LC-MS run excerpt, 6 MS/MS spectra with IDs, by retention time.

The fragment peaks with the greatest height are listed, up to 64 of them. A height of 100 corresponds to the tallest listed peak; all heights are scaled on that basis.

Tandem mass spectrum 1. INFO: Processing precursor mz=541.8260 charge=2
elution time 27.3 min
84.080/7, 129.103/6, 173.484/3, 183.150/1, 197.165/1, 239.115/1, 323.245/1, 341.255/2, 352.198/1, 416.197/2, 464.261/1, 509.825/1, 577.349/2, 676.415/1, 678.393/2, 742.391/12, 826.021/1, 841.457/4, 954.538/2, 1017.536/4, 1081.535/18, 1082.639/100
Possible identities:
  KLVPKTHLM[Oxidation] (very likely)
Bonds covered: 4 of 8
Stretches of unproven order: P4-T6, H7-M9
Peaks accounted for:
84.080/7 (imm(K-NH3)), 129.103/6 (?), 173.484/3 (?), 183.150/1 (?), 197.165/1 (?), 239.115/1 (?), 323.245/1 (b3-H2O+), 341.255/2 (b3+), 352.198/1 (y3-CH4SO+), 416.197/2 (y3+), 464.261/1 (?), 509.825/1 (parent-CH4SO++), 577.349/2 (?), 676.415/1 (?), 678.393/2 (y6-CH4SO+), 742.391/12 (y6+), 826.021/1 (?), 841.457/4 (y7+), 954.538/2 (y8+), 1017.536/4 (?), 1081.535/18 (?), 1082.639/100 (parent+)

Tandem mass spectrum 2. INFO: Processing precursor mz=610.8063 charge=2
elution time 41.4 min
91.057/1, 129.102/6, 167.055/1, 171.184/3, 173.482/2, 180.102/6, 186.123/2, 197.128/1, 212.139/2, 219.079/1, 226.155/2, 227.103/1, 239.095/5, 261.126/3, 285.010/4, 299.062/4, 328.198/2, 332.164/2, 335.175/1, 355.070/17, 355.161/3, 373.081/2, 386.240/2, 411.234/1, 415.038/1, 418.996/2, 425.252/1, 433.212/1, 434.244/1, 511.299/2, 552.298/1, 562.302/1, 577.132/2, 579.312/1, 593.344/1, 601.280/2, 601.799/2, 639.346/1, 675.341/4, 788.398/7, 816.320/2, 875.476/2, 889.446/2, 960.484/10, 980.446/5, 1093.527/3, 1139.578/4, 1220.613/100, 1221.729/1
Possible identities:
  IM[Oxidation]ATPEQVGKM (very likely)
Bonds covered: 6 of 10
Stretches of unproven order: I1-M2, P5-E6, G9-M11
Peaks accounted for:
91.057/1 (?), 129.102/6 (?), 167.055/1 (?), 171.184/3 (?), 173.482/2 (?), 180.102/6 (?), 186.123/2 (?), 197.128/1 (b2-CH4SO+), 212.139/2 (?), 219.079/1 (?), 226.155/2 (?), 227.103/1 (?), 239.095/5 (?), 261.126/3 (b2+), 285.010/4 (?), 299.062/4 (?), 328.198/2 (?), 332.164/2 (b3+), 335.175/1 (y3+), 355.070/17 (?), 355.161/3 (?), 373.081/2 (?), 386.240/2 (?), 411.234/1 (?), 415.038/1 (?), 418.996/2 (?), 425.252/1 (?), 433.212/1 (b4+), 434.244/1 (y4+), 511.299/2 (?), 552.298/1 (?), 562.302/1 (y5+), 577.132/2 (?), 579.312/1 (?), 593.344/1 (?), 601.280/2 (?), 601.799/2 (parent-H2O++), 639.346/1 (?), 675.341/4 (?), 788.398/7 (y7+), 816.320/2 (?), 875.476/2 (?), 889.446/2 (y8+), 960.484/10 (y9+), 980.446/5 (?), 1093.527/3 (?), 1139.578/4 (?), 1220.613/100 (?), 1221.729/1 (?)

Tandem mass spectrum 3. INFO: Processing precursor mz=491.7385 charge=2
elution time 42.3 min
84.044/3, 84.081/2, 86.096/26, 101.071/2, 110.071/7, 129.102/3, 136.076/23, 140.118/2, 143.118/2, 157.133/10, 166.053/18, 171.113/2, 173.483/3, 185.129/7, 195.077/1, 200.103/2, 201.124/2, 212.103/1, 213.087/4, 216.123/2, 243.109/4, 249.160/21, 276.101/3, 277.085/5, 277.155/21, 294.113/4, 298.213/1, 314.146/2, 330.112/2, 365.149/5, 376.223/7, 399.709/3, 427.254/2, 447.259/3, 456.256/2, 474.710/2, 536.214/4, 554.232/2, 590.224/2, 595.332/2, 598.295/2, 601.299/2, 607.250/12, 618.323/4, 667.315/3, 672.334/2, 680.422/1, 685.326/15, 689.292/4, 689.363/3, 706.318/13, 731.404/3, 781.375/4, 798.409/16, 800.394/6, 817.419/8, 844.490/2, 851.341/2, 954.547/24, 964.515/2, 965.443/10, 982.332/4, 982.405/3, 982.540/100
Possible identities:
  YLVAGNAQM[Oxidation] (near certain)
Bonds covered: 6 of 8
Stretches of unproven order: Y1-L2, G5-N6
Peaks accounted for:
84.044/3 (imm(Q-NH3)), 84.081/2 (?), 86.096/26 (imm(L/I)), 101.071/2 (imm(Q)), 110.071/7 (?), 129.102/3 (?), 136.076/23 (imm(Y)), 140.118/2 (?), 143.118/2 (int VA-CO), 157.133/10 (?), 166.053/18 (y1+), 171.113/2 (int VA), 173.483/3 (?), 185.129/7 (?), 195.077/1 (?), 200.103/2 (int AQ), 201.124/2 (?), 212.103/1 (?), 213.087/4 (?), 216.123/2 (?), 243.109/4 (int AGN), 249.160/21 (a2+), 276.101/3 (y2-H2O+), 277.085/5 (y2-NH3+), 277.155/21 (b2+), 294.113/4 (y2+), 298.213/1 (?), 314.146/2 (int NAQ), 330.112/2 (?), 365.149/5 (y3+), 376.223/7 (b3+), 399.709/3 (?), 427.254/2 (?), 447.259/3 (b4+), 456.256/2 (?), 474.710/2 (?), 536.214/4 (y5+), 554.232/2 (?), 590.224/2 (y6-NH3+), 595.332/2 (?), 598.295/2 (?), 601.299/2 (b6-NH3+), 607.250/12 (y6+), 618.323/4 (b6+), 667.315/3 (?), 672.334/2 (b7-NH3+), 680.422/1 (?), 685.326/15 (?), 689.292/4 (y7-NH3+), 689.363/3 (b7+), 706.318/13 (y7+), 731.404/3 (?), 781.375/4 (?), 798.409/16 (?), 800.394/6 (b8-NH3+), 817.419/8 (b8+), 844.490/2 (?), 851.341/2 (?), 954.547/24 (?), 964.515/2 (?), 965.443/10 (?), 982.332/4 (?), 982.405/3 (?), 982.540/100 (?)
Probable co-eluting peptide: ALISNSHQL, 2+, precursor 491.77. Ions: 185.13: b2+, 298.21: b3+, 598.30: y5+, 685.33: y6+, 798.41: y7+

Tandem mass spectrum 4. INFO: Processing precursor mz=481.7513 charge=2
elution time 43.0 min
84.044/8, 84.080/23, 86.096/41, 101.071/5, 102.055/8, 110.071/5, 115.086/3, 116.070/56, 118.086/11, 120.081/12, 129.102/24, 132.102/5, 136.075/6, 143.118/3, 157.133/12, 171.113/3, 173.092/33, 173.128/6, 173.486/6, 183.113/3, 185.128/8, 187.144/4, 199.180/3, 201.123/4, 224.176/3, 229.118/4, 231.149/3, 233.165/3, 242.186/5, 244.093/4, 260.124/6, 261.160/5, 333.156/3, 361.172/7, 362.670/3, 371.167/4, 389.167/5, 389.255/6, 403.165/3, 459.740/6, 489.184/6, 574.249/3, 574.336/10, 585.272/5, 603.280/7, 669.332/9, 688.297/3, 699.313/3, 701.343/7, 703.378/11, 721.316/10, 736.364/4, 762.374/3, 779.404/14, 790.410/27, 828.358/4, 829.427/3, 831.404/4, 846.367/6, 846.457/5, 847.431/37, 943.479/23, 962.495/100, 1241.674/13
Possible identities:
  KLFGQESGP (near certain)
Bonds covered: 6 of 8
Stretches of unproven order: K1-L2, G4-Q5
Peaks accounted for:
84.044/8 (imm(E-H2O)), 84.080/23 (imm(K-NH3)), 86.096/41 (imm(L/I)), 101.071/5 (imm(Q)), 102.055/8 (imm(E)), 110.071/5 (?), 115.086/3 (?), 116.070/56 (y1+), 118.086/11 (?), 120.081/12 (imm(F)), 129.102/24 (?), 132.102/5 (?), 136.075/6 (?), 143.118/3 (?), 157.133/12 (?), 171.113/3 (?), 173.092/33 (y2+), 173.128/6 (?), 173.486/6 (?), 183.113/3 (?), 185.128/8 (?), 187.144/4 (?), 199.180/3 (?), 201.123/4 (?), 224.176/3 (b2-H2O+), 229.118/4 (?), 231.149/3 (?), 233.165/3 (?), 242.186/5 (b2+), 244.093/4 (?), 260.124/6 (y3+), 261.160/5 (?), 333.156/3 (int FGQ), 361.172/7 (?), 362.670/3 (?), 371.167/4 (?), 389.167/5 (y4+), 389.255/6 (b3+), 403.165/3 (?), 459.740/6 (?), 489.184/6 (?), 574.249/3 (y6+), 574.336/10 (b5+), 585.272/5 (?), 603.280/7 (?), 669.332/9 (?), 688.297/3 (?), 699.313/3 (?), 701.343/7 (?), 703.378/11 (b6+), 721.316/10 (y7+), 736.364/4 (?), 762.374/3 (?), 779.404/14 (?), 790.410/27 (b7+), 828.358/4 (?), 829.427/3 (b8-H2O+), 831.404/4 (?), 846.367/6 (?), 846.457/5 (?), 847.431/37 (b8+), 943.479/23 (?), 962.495/100 (parent+), 1241.674/13 (?)

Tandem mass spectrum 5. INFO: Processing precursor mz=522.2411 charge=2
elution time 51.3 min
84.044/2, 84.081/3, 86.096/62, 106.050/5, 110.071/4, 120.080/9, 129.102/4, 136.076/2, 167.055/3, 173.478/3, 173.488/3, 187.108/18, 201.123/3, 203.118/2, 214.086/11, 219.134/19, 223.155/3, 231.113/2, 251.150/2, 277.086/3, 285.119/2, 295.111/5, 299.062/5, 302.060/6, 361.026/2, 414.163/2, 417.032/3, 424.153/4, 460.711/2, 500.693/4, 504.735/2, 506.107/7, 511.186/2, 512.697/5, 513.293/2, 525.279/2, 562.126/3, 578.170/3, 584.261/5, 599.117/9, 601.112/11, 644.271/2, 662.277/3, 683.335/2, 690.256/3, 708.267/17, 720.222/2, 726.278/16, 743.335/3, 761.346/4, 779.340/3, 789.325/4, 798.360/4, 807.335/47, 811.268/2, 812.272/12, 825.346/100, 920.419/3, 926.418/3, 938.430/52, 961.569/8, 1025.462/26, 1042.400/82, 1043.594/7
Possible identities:
  FM[Oxidation]ESGGTVLS (near certain)
Bonds covered: 6 of 9
Stretches of unproven order: F1-M2, G5-T7
Peaks accounted for:
84.044/2 (imm(E-H2O)), 84.081/3 (?), 86.096/62 (imm(L/I)), 106.050/5 (y1+), 110.071/4 (?), 120.080/9 (imm(F)), 129.102/4 (?), 136.076/2 (?), 167.055/3 (?), 173.478/3 (?), 173.488/3 (?), 187.108/18 (?), 201.123/3 (y2-H2O+), 203.118/2 (?), 214.086/11 (?), 219.134/19 (y2+), 223.155/3 (?), 231.113/2 (b2-CH4SO+), 251.150/2 (?), 277.086/3 (int M[Oxidation]E), 285.119/2 (?), 295.111/5 (b2+), 299.062/5 (?), 302.060/6 (?), 361.026/2 (?), 414.163/2 (?), 417.032/3 (?), 424.153/4 (b3+), 460.711/2 (?), 500.693/4 (?), 504.735/2 (?), 506.107/7 (?), 511.186/2 (b4+), 512.697/5 (?), 513.293/2 (?), 525.279/2 (?), 562.126/3 (?), 578.170/3 (?), 584.261/5 (?), 599.117/9 (?), 601.112/11 (?), 644.271/2 (?), 662.277/3 (b7-CH4SO+), 683.335/2 (?), 690.256/3 (?), 708.267/17 (b7-H2O+), 720.222/2 (?), 726.278/16 (b7+), 743.335/3 (?), 761.346/4 (b8-CH4SO+), 779.340/3 (?), 789.325/4 (?), 798.360/4 (?), 807.335/47 (b8-H2O+), 811.268/2 (?), 812.272/12 (?), 825.346/100 (b8+), 920.419/3 (b9-H2O+), 926.418/3 (?), 938.430/52 (b9+), 961.569/8 (?), 1025.462/26 (?), 1042.400/82 (?), 1043.594/7 (?)

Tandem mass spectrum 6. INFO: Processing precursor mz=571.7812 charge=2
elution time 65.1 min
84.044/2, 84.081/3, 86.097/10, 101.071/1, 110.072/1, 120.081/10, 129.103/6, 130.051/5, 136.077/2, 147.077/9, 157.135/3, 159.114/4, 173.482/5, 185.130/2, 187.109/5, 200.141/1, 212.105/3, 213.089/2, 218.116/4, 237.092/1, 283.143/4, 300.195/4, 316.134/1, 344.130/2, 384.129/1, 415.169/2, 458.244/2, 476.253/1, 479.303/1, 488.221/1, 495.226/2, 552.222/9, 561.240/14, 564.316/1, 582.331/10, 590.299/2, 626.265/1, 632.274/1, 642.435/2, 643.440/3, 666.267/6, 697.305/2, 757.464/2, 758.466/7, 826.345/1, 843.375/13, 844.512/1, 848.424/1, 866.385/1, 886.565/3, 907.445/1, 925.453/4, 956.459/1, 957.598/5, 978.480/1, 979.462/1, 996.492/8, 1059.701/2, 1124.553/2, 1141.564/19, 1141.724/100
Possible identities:
  SVLPNAPDMAQ (near certain)
Bonds covered: 6 of 10
Stretches of unproven order: S1-V2, P4-N5, P7-M9
Peaks accounted for:
84.044/2 (imm(Q-NH3)), 84.081/3 (?), 86.097/10 (imm(L/I)), 101.071/1 (imm(Q)), 110.072/1 (?), 120.081/10 (?), 129.103/6 (?), 130.051/5 (y1-NH3+), 136.077/2 (?), 147.077/9 (y1+), 157.135/3 (?), 159.114/4 (a2+), 173.482/5 (?), 185.130/2 (?), 187.109/5 (b2+), 200.141/1 (?), 212.105/3 (?), 213.089/2 (?), 218.116/4 (y2+), 237.092/1 (?), 283.143/4 (int PNA), 300.195/4 (b3+), 316.134/1 (?), 344.130/2 (int PDM), 384.129/1 (?), 415.169/2 (int APDM), 458.244/2 (?), 476.253/1 (?), 479.303/1 (?), 488.221/1 (?), 495.226/2 (int PNAPD), 552.222/9 (?), 561.240/14 (y5+), 564.316/1 (b6-H2O+), 582.331/10 (b6+), 590.299/2 (?), 626.265/1 (int PNAPDM), 632.274/1 (y6+), 642.435/2 (?), 643.440/3 (?), 666.267/6 (?), 697.305/2 (?), 757.464/2 (?), 758.466/7 (?), 826.345/1 (y8-NH3+), 843.375/13 (y8+), 844.512/1 (?), 848.424/1 (?), 866.385/1 (?), 886.565/3 (?), 907.445/1 (b9-H2O+), 925.453/4 (b9+), 956.459/1 (y9+), 957.598/5 (?), 978.480/1 (b10-H2O+), 979.462/1 (b10-NH3+), 996.492/8 (b10+), 1059.701/2 (?), 1124.553/2 (?), 1141.564/19 (?), 1141.724/100 (?)

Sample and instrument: The specimen is from Homo sapiens. Protease: none. For these measurements the instrument was Orbitrap Fusion.